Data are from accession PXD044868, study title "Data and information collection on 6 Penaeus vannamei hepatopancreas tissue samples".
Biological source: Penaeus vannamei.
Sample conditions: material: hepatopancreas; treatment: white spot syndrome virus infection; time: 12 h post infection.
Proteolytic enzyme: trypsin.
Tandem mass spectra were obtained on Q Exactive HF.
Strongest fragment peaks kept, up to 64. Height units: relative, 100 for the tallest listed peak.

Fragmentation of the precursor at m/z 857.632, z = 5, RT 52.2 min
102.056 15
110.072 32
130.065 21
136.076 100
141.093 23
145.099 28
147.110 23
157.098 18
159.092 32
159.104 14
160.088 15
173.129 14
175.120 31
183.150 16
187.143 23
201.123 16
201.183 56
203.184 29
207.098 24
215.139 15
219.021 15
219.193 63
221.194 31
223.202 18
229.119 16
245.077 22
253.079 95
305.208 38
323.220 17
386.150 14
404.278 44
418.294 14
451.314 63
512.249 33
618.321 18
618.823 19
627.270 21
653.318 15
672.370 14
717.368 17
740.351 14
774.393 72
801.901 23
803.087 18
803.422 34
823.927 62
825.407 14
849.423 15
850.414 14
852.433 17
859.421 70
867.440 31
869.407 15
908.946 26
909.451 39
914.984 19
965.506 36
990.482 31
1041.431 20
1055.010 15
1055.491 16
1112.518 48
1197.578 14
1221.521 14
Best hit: [iTRAQ8plex]-VVSNFASAHDTNVSLTIDEYVDEK[iTRAQ8plex]GDEIDSSYR
Confidence: 0.99
Modified residues: an iTRAQ 8-plex tag on the N-terminus and an iTRAQ 8-plex tag on K24
Explained intensity: 52%
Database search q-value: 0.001
Annotation: y1 175.120, y4 512.249, y5 627.270, y6 740.351, y7 869.407, y9 1041.431, y11^2+ 801.901, y12^2+ 859.421, y13^2+ 908.946, y14^2+ 990.482, y15^2+ 1055.010, y16^2+ 1112.518, b1 404.278, b11^2+ 717.368, b12^2+ 774.393, b13^2+ 823.927, b14^2+ 867.440, y12-18^2+ 850.414, b15-18^2+ 914.984, b16-18^2+ 965.506, int(SL-28) 173.129, int(LT-28) 187.143, int(SL) 201.123, int(LT) 215.139, int(ID) 229.119, int(DE) 245.077, imm. E 102.056, imm. H 110.072, imm. Y 136.076, y13^2+ isotope 909.451